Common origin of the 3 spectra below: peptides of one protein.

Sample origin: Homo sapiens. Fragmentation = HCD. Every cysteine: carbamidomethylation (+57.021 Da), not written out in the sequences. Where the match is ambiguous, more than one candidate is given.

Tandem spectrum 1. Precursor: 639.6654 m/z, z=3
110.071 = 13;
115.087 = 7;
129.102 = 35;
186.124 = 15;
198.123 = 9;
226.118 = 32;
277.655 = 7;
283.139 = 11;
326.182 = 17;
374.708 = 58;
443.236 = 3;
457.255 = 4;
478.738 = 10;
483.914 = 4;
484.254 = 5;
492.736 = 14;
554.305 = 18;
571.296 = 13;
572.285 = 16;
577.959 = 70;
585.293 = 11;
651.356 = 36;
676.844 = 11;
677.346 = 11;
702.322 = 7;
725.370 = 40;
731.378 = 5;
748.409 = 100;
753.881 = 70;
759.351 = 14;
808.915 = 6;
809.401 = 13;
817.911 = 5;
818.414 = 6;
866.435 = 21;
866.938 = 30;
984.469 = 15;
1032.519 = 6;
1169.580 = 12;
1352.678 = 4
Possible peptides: {"GKPQGPPQQGGHPPPPQGR": "99%"}
Fragment assignments: 110.07 is imm(H); 186.12 is b2+; 226.12 is b5-NH3++; 277.66 is y5++; 283.14 is internal PQG; 326.18 is y6++; 374.71 is y7++; 443.24 is y8++; 457.26 is y4+; 554.31 is y5+; 577.96 is y17+++; 585.29 is b12++; 651.36 is y6+; 676.84 is y13++; 677.35 is y13++ 13C; 725.37 is y14++; 731.38 is y7-NH3+; 748.41 is y7+; 753.88 is y15++; 809.40 is y16-NH3++; 817.91 is y16++; 818.41 is y16++ 13C; 866.44 is y17++; 866.94 is y17++ 13C; 1032.52 is b11+; 1169.58 is b12+; 1352.68 is y13+

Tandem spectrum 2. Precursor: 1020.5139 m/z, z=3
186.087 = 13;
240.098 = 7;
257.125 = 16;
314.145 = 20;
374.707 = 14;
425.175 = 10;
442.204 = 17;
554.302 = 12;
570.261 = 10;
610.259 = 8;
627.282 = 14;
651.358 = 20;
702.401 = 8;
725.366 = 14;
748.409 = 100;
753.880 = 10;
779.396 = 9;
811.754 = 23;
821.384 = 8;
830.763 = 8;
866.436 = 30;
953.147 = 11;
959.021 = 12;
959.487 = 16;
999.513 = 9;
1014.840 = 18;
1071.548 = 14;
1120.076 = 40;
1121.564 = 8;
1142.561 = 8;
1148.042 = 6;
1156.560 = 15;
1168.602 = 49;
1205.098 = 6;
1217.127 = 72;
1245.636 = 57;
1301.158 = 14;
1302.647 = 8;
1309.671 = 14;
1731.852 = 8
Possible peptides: {"GQQQQGPPPPQGKPQGPPQQGGHPPPPQGR": "99%"}
Fragment assignments: 186.09 is b2+; 257.13 is internal QQ; 314.15 is b3+; 374.71 is y7++; 425.18 is b4-NH3+; 442.20 is b4+; 554.30 is y5+; 570.26 is b5+; 610.26 is b6-NH3+; 627.28 is b6+; 651.36 is y6+; 725.37 is y14++; 748.41 is y7+; 753.88 is y15++; 821.38 is b8+; 866.44 is y17++; 999.51 is y10+; 1014.84 is precursor-NH3+++; 1071.55 is y21++; 1120.08 is y22++; 1148.04 is b23-NH3++; 1156.56 is b23++; 1168.60 is y23++; 1205.10 is b24++; 1217.13 is y24++; 1245.64 is y25++; 1301.16 is y26-NH3++; 1309.67 is y26++; 1731.85 is y17+

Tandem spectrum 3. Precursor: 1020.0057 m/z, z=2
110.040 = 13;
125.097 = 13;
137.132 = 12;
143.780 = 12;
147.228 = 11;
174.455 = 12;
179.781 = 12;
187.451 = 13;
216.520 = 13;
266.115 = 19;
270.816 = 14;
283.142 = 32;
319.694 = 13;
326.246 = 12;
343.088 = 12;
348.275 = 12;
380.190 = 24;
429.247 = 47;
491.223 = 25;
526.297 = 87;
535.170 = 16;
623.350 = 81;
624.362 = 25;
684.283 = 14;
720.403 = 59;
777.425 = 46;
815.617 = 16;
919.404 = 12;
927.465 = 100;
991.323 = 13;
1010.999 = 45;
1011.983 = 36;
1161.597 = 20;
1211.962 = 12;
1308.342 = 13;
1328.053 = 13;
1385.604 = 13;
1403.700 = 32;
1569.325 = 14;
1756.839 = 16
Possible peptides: {"QGPPQQGGQQQQGPPPPQGK": "99%"}
Fragment assignments: 266.12 is b3-NH3+; 283.14 is b3+; 380.19 is b4+; 429.25 is y4+; 491.22 is b5-NH3+; 526.30 is y5+; 623.35 is y6+; 720.40 is y7+; 777.43 is y8+; 927.47 is y18++; 1011.00 is precursor-H2O++; 1161.60 is y11+; 1403.70 is y14+

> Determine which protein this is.
Salivary acidic proline-rich phosphoprotein 1/2 (PRH1, P02810).

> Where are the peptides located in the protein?
QGPPQQGGQQQQGPPPPQGK (71-90), GQQQQGPPPPQGKPQGPPQQGGHPPPPQGR (78-107), GKPQGPPQQGGHPPPPQGR (89-107).

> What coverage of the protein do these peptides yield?
Residues covered: 37; residues in the protein: 166; coverage: 22%.